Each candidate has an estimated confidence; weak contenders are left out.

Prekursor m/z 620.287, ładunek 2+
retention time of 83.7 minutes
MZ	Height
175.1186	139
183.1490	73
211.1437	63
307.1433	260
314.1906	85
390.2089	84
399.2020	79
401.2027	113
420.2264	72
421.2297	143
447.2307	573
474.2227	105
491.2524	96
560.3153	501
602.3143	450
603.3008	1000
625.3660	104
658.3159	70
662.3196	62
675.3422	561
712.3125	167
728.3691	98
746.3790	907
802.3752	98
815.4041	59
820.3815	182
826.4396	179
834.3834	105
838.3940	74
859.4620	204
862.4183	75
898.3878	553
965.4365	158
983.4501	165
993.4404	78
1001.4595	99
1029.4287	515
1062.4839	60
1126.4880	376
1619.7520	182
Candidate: LPMWNM(ox)FER
Est. probability: 0.45
Other candidates: LPMWNMYER 0.45
Measured neutral mass: 1238.559 Da
Annotated peaks, assuming the first:
y1+: 175.1186
y5+: 712.3125
y6+: 898.3878
y7+: 1029.4287
y8+: 1126.4880
b2+: 211.1437
y7-CH4SO+: 965.4365
y8-CH4SO+: 1062.4839
a2+: 183.1490
a3+: 314.1906
Looks chimeric with: TGTLYSASGYIADLGTNR (3+, m/z 620.64): y3+ 390.2089, y4+ 447.2307, y5+ 560.3153, y6+ 675.3422, y7+ 746.3790, b9+ 838.3940, y8+ 859.4620, b10+ 1001.4595

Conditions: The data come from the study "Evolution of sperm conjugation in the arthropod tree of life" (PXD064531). Sample details: organism: Cuerna striata; material: spermatostyles (pooled from several males); extract: SDS-PAGE gel slice, in-gel tryptic digest; fraction: gel slice 3. Proteolysis was carried out with trypsin. The data come from Orbitrap Fusion Lumos.